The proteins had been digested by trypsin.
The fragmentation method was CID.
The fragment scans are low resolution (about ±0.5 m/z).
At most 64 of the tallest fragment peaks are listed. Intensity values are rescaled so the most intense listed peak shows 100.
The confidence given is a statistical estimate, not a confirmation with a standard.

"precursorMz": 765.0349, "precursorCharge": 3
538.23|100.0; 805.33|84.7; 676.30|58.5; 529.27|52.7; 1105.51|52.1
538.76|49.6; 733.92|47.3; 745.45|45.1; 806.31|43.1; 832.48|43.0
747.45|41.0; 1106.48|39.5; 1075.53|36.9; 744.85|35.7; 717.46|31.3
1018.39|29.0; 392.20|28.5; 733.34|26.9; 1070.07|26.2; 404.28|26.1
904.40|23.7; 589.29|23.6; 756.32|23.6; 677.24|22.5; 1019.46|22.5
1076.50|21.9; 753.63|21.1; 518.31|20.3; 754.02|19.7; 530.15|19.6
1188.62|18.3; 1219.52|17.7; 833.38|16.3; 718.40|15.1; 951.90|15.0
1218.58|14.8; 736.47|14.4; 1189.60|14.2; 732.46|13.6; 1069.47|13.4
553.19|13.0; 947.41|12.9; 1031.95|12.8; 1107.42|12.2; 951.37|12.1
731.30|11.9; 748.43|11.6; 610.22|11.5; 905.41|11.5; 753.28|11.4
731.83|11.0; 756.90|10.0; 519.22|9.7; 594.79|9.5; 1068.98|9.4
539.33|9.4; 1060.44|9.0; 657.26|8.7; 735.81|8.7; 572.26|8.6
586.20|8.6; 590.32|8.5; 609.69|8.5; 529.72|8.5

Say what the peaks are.
- 392.20: y3 +C[Carbamidomethyl]GR
- 529.27: y4 +H
- 676.30: y5 +F
- 805.33: y6 +E
- 904.40: y7 +V
- 1018.39: y8 +N
- 1105.51: y9 +S
- 553.19: y9^2
- 1218.58: y10 +L
- 609.69: y10^2
- 731.30: y12^2 +NE
- 404.28: b1 +[TMTpro]-V
- 518.31: b2 +N
- 589.29: b3 +A
- 717.46: b4 +Q
- 832.48: b5 +D
- 1075.53: b7 +NE
- 1188.62: b8 +L
- 594.79: b8^2
- 744.85: b11^2 +SNV
- 951.37: b14^2 +EFH
- 1031.95: b15^2 +C[Carbamidomethyl]
- 590.32: b3 iso1
- 677.24: y5 iso1
- 718.40: b4 iso1
- 806.31: y6 iso1
- 833.38: b5 iso1
- 905.41: y7 iso1
- 1019.46: y8 iso1
- 1076.50: b7 iso1
- 1106.48: y9 iso1
- 1189.60: b8 iso1

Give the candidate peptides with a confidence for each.
[TMTpro]-VNAQDNELSNVEFHC[Carbamidomethyl]GR
Estimated probability: 0.99

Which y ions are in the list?
y3, y4, y5, y6, y7, y8, y9, y10 and y12.

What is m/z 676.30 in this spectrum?
Assignment for m/z 676.30: y5, i.e. the last 5 residues (FHCGR), charge 1+.

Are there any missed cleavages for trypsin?
Count: 0.

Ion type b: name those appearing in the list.
b1, b2, b3, b4, b5, b7, b8, b11, b14 and b15.